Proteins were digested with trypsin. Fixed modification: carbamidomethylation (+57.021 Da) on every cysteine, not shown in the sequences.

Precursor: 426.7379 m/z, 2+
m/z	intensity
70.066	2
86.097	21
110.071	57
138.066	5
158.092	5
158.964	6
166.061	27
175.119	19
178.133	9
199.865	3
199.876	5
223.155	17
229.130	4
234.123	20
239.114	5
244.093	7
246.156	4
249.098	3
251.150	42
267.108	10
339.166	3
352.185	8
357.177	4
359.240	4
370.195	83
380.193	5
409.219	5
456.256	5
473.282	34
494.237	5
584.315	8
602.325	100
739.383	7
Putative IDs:
#1 LHENIAR	confident
Formula: C36H61N13O11
Calculated mass: 851.4613 Da
Precursor mass error: -0.1 ppm
Precursor neutral mass: 851.461 Da
Explained peaks:
mz,ion
86.097,Imm-L/I
110.071,Imm-H
158.092,y1-NH3
175.119,y1
223.155,a2
229.130,y2-NH3
239.114,internal HE-CO
244.093,internal EN
246.156,y2
249.098,internal HE-H2O
251.150,b2
267.108,internal HE
339.166,internal ENI-H2O
357.177,internal ENI
359.240,y3
370.195,y6 2+
380.193,b3
456.256,y4-NH3
473.282,y4
494.237,b4
584.315,y5-H2O
602.325,y5
739.383,y6